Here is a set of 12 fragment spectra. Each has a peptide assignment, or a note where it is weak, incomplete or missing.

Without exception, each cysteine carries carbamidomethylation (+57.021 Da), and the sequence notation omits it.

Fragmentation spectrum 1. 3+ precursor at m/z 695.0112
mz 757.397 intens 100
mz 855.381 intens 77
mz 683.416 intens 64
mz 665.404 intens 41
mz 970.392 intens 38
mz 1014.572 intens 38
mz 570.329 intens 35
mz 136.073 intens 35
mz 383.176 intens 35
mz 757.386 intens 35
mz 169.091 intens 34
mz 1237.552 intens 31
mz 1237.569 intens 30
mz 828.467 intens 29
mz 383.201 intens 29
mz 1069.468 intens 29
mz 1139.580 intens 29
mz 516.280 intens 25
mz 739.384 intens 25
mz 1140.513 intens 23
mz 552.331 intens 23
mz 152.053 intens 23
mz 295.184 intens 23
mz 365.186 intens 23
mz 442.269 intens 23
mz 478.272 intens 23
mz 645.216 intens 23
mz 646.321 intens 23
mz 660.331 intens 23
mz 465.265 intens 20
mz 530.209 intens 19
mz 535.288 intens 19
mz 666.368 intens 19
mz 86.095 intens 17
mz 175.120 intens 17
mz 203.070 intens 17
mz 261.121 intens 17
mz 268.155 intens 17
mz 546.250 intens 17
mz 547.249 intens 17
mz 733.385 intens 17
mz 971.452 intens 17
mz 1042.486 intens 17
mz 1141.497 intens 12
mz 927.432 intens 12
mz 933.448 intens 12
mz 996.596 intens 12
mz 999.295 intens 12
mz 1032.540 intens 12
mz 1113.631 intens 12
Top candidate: QIASLGIYPAVDPLDS[Phospho]TSR
Probability: 0.40
Not ruled out: QIASLGIYPAVDPLDSTS[Phospho]R, 0.40; QIASLGIYPAVDPLDST[Phospho]SR, 0.15
Localization is not certain.
Peak identities (first sequence): y7 (855.381) | b7 (683.416) | b7-H2O (665.404) | y8 (970.392) | b10 (1014.572) | b6 (570.329) | Imm-Y (136.073) | y7-H3PO4 (757.386) | y11 (1237.552) | b8-H2O (828.467) | b4-NH3 (383.201) | y9 (1069.468) | y11-H3PO4 (1139.580) | y10 (1140.513) | b3-H2O (295.184) | y5 (645.216) | y6-H3PO4 (660.331) | y4 (530.209) | Imm-L/I (86.095) | y1 (175.120) | y5-H3PO4 (547.249) | b11 (1113.631)

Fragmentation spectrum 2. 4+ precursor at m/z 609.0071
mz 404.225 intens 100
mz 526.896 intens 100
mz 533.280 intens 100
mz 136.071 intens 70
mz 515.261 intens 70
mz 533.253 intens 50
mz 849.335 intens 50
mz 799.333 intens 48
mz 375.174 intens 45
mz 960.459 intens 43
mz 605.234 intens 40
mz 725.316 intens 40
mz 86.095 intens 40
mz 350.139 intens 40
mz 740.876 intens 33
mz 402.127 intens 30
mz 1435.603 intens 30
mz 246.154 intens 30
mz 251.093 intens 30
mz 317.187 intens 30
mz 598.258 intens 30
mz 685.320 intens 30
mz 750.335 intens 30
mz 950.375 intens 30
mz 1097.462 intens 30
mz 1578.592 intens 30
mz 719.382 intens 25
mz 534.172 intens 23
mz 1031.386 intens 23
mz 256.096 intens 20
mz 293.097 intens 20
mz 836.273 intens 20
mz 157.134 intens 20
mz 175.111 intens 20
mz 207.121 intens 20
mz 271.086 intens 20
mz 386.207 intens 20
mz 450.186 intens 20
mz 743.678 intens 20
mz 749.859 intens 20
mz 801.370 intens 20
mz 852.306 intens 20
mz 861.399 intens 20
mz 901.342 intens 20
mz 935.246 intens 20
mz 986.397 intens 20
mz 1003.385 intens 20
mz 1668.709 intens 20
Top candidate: ADYADSLTENGTHGSDS[Phospho]VESAAR
Probability: 0.40
Not ruled out: ADYADSLTENGTHGSDSVES[Phospho]AAR, 0.30; ADYADSLTENGTHGS[Phospho]DSVESAAR, 0.10; ADYADSLTENGT[Phospho]HGSDSVESAAR, 0.05
Localization is not certain.
Peak identities (first sequence): y4 (404.225) | y5-H2O (515.261) | y16 2+ (849.335) | y7 (799.333) | Imm-L/I (86.095) | b3 (350.139) | y2 (246.154) | y14-H3PO4 2+ (685.320) | y15-H2O (1578.592) | b17 2+ (901.342)

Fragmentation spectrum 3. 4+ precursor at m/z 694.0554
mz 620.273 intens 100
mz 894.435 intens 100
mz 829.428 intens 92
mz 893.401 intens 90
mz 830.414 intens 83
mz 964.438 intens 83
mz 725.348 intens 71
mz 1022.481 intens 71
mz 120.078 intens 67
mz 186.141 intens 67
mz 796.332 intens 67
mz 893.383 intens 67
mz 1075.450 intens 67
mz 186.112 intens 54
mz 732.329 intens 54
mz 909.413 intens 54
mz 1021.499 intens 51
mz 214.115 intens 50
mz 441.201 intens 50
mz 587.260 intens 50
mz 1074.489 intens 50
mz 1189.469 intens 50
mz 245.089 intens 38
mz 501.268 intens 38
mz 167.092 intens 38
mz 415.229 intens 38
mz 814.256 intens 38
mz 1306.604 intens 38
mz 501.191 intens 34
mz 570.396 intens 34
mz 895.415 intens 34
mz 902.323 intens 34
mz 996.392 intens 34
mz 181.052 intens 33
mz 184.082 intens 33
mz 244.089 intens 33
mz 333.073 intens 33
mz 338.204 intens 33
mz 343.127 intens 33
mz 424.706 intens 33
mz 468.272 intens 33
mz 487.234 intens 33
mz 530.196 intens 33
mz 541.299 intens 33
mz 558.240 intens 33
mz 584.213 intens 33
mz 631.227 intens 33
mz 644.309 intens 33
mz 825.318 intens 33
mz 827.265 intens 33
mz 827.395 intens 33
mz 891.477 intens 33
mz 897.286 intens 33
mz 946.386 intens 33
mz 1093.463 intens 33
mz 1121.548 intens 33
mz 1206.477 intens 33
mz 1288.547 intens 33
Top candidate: NVGSFDNNDENVGSGM[Oxidation]VGAPACGDVM[Oxidation]K
Probability: 0.60
Peak identities: b6 (620.273) | y9 (964.438) | y7 (796.332) | y8 (893.383) | b2 (214.115) | y5-CH4SO (501.268) | b5-H2O (487.234) | b11 (1206.477)

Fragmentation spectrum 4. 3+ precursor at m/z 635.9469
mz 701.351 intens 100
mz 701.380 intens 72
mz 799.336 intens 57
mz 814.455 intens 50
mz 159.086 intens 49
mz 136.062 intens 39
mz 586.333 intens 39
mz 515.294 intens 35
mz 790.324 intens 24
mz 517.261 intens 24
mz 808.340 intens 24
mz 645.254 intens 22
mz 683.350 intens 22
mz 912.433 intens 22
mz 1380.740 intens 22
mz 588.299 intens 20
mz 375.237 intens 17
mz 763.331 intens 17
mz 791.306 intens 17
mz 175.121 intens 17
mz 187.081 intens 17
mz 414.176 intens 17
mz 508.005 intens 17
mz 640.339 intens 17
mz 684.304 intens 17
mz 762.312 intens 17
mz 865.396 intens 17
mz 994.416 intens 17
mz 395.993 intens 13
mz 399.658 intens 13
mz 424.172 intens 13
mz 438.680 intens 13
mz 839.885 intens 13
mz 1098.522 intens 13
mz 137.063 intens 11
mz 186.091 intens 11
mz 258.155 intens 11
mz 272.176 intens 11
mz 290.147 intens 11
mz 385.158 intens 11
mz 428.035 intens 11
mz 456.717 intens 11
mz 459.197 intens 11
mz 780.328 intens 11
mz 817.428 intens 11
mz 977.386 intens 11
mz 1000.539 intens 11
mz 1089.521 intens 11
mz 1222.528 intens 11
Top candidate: ESGWQGYWIDAAS[Phospho]SLR
Probability: 0.95
Peak identities: y7-H3PO4 (701.351) | y7 (799.336) | y8-H3PO4 (814.455) | y6-H3PO4 (586.333) | y5-H3PO4 (515.294) | b7-H2O (790.324) | b7 (808.340) | b6 (645.254) | y8 (912.433) | y3 (375.237) | b7-NH3 (791.306) | y1 (175.121) | y6 (684.304) | b8 (994.416) | y9 (1098.522) | y5-H3PO4 2+ (258.155) | y8 2+ (456.717) | b8-NH3 (977.386) | y9-H3PO4 (1000.539) | b10 (1222.528)

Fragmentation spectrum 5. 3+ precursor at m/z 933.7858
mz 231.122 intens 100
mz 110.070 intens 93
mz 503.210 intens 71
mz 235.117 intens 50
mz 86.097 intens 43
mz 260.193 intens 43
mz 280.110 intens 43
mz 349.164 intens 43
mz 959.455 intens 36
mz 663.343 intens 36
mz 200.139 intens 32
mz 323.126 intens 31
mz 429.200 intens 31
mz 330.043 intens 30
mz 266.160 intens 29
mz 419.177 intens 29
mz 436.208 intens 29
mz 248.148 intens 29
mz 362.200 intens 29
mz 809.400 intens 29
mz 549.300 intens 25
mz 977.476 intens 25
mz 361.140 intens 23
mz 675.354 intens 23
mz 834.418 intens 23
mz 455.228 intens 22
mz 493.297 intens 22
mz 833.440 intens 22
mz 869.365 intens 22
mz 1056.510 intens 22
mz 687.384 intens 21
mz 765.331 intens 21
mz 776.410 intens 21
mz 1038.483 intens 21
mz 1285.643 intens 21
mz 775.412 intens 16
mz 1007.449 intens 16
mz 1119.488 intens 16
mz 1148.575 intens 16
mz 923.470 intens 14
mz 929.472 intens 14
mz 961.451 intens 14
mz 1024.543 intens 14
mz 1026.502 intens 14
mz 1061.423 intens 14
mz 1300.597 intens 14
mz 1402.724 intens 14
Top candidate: KHNLPHNS[Phospho]LNFVFHGGSGSTAQEIK
Probability: 0.60
Not ruled out: KHNLPHNSLNFVFHGGS[Phospho]GSTAQEIK, 0.25
Localization is not certain.
Peak identities (first sequence): Imm-H (110.070) | Imm-L/I (86.097) | y2 (260.193) | b2 (266.160) | b2-H2O (248.148) | b3-H2O (362.200) | y10 (977.476) | b14-H3PO4 2+ (834.418) | b4 (493.297) | y8 (833.440) | y20-H3PO4 2+ (1056.510) | y7 (776.410) | y13-H2O (1300.597)

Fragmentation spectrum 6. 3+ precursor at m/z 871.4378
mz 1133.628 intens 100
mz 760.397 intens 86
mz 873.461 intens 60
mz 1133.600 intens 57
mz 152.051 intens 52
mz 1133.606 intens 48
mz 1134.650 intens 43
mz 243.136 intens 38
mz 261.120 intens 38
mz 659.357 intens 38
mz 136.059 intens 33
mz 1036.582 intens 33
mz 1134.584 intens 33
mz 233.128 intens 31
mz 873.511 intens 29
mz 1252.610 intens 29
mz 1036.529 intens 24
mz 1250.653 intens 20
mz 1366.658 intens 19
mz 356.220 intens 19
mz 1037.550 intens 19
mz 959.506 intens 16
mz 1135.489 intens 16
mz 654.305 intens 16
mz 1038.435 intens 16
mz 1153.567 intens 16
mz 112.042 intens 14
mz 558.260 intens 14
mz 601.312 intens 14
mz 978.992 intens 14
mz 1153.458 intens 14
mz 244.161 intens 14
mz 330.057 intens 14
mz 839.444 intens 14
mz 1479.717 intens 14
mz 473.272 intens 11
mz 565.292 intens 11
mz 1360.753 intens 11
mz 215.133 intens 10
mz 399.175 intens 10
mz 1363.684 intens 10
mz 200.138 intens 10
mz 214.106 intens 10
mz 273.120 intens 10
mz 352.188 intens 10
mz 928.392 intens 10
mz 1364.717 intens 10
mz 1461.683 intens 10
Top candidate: IELSSAQQT[Phospho]DVNLPYITADATGPK
Probability: 0.50
Not ruled out: IELSS[Phospho]AQQTDVNLPYITADATGPK, 0.25; IELS[Phospho]SAQQTDVNLPYITADATGPK, 0.15
Localization is not certain.
Peak identities (first sequence): y8 (760.397) | y9 (873.461) | y11 (1133.600) | b2 (243.136) | y10 (1036.529) | b3 (356.220) | b10-H2O (1135.489) | b9 (1038.435) | b6 (601.312) | b10 (1153.458) | y2 (244.161) | y5 (473.272) | b13-H2O (1461.683)

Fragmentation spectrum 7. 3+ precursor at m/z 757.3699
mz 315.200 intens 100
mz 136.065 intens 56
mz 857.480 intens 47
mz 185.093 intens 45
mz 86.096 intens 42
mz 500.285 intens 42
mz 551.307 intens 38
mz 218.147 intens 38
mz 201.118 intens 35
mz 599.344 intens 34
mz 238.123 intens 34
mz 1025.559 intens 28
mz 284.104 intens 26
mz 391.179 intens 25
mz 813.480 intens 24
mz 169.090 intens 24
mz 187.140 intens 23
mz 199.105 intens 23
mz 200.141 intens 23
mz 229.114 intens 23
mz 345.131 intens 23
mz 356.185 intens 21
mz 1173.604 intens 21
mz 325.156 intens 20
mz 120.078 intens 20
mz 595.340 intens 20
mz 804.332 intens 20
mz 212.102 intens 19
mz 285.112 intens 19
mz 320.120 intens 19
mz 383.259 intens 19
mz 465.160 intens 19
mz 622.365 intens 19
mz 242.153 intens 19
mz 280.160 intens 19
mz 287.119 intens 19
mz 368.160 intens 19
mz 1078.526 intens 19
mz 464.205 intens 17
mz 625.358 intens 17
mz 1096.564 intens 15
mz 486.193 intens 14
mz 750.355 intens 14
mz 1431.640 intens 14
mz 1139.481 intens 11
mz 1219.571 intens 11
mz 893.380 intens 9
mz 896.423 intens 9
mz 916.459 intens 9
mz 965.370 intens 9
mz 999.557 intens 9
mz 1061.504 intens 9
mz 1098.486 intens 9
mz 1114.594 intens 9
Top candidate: TT[Phospho]PSIIAYTQDGETLVGQPAK
Probability: 0.55
Not ruled out: T[Phospho]TPSIIAYTQDGETLVGQPAK, 0.30
Localization is not certain.
Peak identities (first sequence): y3 (315.200) | b2-H3PO4 (185.093) | Imm-L/I (86.096) | y5 (500.285) | y2 (218.147) | y6 (599.344) | y8 (813.480) | b6-H3PO4 (595.340) | y11-H2O (1096.564) | b10-NH3 (1139.481) | y10 (999.557) | y11 (1114.594)

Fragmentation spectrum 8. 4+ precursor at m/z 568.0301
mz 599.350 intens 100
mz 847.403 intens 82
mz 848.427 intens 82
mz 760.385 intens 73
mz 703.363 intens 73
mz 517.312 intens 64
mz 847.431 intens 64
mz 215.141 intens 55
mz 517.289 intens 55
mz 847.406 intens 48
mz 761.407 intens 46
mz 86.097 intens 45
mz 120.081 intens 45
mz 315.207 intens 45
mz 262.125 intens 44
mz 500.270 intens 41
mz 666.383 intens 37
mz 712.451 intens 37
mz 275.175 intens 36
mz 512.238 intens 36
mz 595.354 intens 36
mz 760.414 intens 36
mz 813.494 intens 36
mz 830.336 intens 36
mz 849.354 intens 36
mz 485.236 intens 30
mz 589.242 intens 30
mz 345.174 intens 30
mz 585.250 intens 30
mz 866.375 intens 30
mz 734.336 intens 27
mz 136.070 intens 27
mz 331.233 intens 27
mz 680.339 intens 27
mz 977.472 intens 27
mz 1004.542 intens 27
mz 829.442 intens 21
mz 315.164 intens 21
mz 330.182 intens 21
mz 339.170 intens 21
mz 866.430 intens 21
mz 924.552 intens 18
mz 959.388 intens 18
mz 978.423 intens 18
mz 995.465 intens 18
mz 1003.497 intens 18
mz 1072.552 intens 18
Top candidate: ELSAEGFNFIGTGVSGGEEGALK
Probability: 0.90
Peak identities: y8 (760.385) | y7 (703.363) | a2 (215.141) | y5 (517.289) | y9 (847.406) | Imm-L/I (86.097) | Imm-F (120.081) | y5-NH3 (500.270) | b5-H2O (512.238) | int(TGVS) (345.174) | b7 (734.336) | y3 (331.233) | y6-NH3 2+ (315.164) | b9-NH3 (978.423) | b9 (995.465) | y11 (1003.497)

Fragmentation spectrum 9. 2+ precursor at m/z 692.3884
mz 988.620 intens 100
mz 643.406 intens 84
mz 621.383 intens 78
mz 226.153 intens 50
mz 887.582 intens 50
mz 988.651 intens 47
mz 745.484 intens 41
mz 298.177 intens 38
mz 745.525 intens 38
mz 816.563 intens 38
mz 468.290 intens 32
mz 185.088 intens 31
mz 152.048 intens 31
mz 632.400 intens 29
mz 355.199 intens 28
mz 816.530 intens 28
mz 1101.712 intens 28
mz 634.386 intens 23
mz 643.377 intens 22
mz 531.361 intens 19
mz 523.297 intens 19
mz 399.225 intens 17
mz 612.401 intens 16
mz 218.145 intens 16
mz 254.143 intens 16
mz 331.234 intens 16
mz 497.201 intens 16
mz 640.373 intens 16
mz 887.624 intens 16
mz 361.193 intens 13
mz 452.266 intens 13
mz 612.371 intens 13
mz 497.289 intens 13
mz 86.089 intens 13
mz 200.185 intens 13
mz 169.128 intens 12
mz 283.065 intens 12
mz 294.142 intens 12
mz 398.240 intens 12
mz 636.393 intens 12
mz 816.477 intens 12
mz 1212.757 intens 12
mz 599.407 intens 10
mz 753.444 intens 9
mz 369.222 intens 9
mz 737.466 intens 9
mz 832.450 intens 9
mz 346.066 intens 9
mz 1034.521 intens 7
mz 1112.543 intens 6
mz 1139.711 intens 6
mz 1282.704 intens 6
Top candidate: TT[Phospho]LTAAITTVLAK
Probability: 0.65
Not ruled out: T[Phospho]TLTAAITTVLAK, 0.30
Localization is not certain.
Peak identities (first sequence): y7 (745.484) | b3-H3PO4 (298.177) | y6 (632.400) | y8 (816.530) | b4-H3PO4 (399.225) | y3 (331.234) | b4 (497.201) | b2 (283.065) | y12 (1282.704)

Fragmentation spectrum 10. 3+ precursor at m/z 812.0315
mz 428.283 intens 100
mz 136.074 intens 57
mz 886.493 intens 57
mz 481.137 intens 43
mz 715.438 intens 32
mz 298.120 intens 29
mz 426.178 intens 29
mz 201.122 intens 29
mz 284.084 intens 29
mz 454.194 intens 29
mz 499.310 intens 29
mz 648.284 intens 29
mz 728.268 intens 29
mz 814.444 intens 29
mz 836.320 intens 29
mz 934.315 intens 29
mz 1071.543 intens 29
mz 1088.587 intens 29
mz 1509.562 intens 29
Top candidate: Y[Phospho]AGQDIVSNASCTTNCLAPLAK
Probability: 0.40
Not ruled out: YAGQDIVS[Phospho]NASCTTNCLAPLAK, 0.10; YAGQDIVSNAS[Phospho]CTTNCLAPLAK, 0.05
Localization is not certain.
Peak identities (first sequence): y4 (428.283) | Imm-Y (136.074) | y8 (886.493) | y2-NH3 (201.122) | b6 (728.268) | y10-NH3 (1071.543) | y10 (1088.587)

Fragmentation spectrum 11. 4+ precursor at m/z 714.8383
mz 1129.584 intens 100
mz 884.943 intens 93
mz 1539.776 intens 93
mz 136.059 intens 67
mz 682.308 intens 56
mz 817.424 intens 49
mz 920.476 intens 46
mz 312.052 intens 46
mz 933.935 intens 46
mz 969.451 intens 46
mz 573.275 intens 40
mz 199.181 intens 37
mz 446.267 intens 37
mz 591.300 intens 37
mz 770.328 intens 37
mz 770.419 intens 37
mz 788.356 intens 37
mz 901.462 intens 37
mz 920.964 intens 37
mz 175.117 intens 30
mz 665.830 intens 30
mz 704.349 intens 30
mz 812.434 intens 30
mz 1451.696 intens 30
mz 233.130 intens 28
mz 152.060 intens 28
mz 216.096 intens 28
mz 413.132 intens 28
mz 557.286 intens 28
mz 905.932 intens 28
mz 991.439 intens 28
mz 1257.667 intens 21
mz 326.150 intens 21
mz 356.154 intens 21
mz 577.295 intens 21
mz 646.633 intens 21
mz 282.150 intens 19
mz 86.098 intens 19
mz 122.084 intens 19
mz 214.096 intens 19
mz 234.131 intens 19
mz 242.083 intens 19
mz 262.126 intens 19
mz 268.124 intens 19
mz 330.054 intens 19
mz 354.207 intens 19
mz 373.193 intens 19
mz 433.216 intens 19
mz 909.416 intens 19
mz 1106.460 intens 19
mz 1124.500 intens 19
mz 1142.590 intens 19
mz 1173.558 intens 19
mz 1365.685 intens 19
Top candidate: GGTPYGATTIAGGDGS[Phospho]RQPSQEELSIAR
Probability: 0.85
Peak identities: y10 (1129.584) | y17-H3PO4 2+ (884.943) | y14-H3PO4 (1539.776) | y17 2+ (933.935) | y18 2+ (969.451) | y4 (446.267) | b9-H2O (788.356) | y1 (175.117) | b3 (216.096) | y11 (1257.667) | y18 3+ (646.633) | Imm-L/I (86.098)

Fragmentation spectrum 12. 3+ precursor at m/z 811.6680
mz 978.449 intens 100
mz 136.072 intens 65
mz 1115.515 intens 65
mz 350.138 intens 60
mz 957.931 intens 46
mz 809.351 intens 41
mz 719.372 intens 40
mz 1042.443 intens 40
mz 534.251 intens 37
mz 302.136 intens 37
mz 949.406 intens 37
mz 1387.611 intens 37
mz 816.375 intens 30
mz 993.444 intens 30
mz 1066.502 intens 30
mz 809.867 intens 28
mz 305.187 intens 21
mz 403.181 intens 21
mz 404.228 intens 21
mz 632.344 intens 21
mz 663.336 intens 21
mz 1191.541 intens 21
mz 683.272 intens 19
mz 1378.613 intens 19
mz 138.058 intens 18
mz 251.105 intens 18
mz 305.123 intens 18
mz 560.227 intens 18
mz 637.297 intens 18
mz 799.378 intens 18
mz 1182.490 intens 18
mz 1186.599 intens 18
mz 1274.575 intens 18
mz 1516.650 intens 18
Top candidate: ADYADS[Phospho]LTENGTHGSDSVESAAR
Probability: 0.90
Not ruled out: ADYADSLT[Phospho]ENGTHGSDSVESAAR, 0.05
Localization is not certain.
Peak identities (first sequence): y10 (978.449) | y11 (1115.515) | b3 (350.138) | y19-H3PO4 2+ (957.931) | y16 2+ (809.351) | y7 (719.372) | y20 2+ (1042.443) | int(DSV) (302.136) | y18 2+ (949.406) | y14 (1387.611) | y8-H2O (816.375) | y20-H3PO4 2+ (993.444) | y4 (404.228) | y6 (632.344) | y13 2+ (637.297) | y15 (1516.650)

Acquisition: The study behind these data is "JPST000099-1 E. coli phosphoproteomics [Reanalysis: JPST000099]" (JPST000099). Derived from Escherichia coli. The protease used was trypsin. Source instrument: TripleTOF 5600.